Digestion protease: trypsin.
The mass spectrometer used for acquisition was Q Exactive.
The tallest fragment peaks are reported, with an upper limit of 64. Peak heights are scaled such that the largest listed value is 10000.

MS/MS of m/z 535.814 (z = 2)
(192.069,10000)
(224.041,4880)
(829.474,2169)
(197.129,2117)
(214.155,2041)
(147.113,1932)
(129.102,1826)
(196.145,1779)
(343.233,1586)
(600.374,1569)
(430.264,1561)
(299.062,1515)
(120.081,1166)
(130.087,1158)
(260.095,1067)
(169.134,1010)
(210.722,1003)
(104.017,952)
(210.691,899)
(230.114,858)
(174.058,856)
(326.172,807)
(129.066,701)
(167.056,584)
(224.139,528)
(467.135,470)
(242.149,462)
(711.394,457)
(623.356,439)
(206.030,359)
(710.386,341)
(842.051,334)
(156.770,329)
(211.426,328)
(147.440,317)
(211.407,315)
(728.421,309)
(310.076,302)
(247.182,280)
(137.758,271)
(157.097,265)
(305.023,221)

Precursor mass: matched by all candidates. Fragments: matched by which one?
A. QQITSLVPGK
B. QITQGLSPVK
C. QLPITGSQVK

Candidate B. Tally of matched b and y ions: 2 for A, 7 for B and 3 for C.

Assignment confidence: almost certain, 99%
Assignments:
129.102	y1-H2O
130.087	y1-NH3
147.113	y1
214.155	a2
224.139	b2-H2O
242.149	b2
326.172	b3-NH3
343.233	y3
430.264	y4
600.374	y6
710.386	b7-H2O
711.394	y7-NH3
728.421	y7
829.474	y8